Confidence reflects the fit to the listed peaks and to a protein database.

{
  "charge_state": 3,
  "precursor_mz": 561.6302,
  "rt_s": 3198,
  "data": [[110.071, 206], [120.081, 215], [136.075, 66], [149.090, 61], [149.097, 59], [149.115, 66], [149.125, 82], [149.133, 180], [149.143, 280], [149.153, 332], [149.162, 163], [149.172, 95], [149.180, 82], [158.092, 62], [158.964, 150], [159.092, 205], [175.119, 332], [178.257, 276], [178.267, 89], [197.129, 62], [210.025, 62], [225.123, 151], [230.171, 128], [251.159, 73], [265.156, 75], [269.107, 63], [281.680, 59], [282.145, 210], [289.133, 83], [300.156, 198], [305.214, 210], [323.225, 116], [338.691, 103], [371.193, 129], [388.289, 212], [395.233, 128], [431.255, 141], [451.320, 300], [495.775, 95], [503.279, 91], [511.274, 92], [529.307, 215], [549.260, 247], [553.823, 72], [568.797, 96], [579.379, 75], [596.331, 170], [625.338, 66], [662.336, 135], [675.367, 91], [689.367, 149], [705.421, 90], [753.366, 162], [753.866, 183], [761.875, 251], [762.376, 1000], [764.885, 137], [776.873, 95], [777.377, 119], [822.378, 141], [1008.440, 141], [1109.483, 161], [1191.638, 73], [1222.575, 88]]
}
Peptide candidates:
#1 [TMTpro]-RLTGEC[Carbamidomethyl]LGWMR | very high
PTMs: a TMTpro tag on the N-terminus and carbamidomethylation on C6; Monoisotopic mass: 1681.8717 Da; Error: -1.7 ppm; Intensity explained: 25%; Cleavages seen: 9 of 10; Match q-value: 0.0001; Organism: Mus musculus; Observed mass: 1681.869 Da
Ion assignments:
158.09  y1-NH3
159.09  imm W
175.12  y1
289.13  y2-NH3
305.21  whole tag
431.26  b5²⁺
511.27  b6²⁺
549.26  y4
596.33  b8²⁺
662.34  y5
689.37  b9²⁺
822.38  y6
1008.44  y8
1109.48  y9
1191.64  b8
1222.58  y10

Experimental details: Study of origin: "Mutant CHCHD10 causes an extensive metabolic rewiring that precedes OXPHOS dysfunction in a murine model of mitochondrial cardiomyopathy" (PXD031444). Sampled organism(s): Mus musculus. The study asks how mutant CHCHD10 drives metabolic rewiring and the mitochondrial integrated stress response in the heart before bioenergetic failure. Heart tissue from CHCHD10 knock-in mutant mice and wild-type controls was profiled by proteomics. Conditions of this sample: material: heart. The digest was prepared with trypsin. How were the spectra acquired? On Orbitrap Fusion Lumos, using HCD.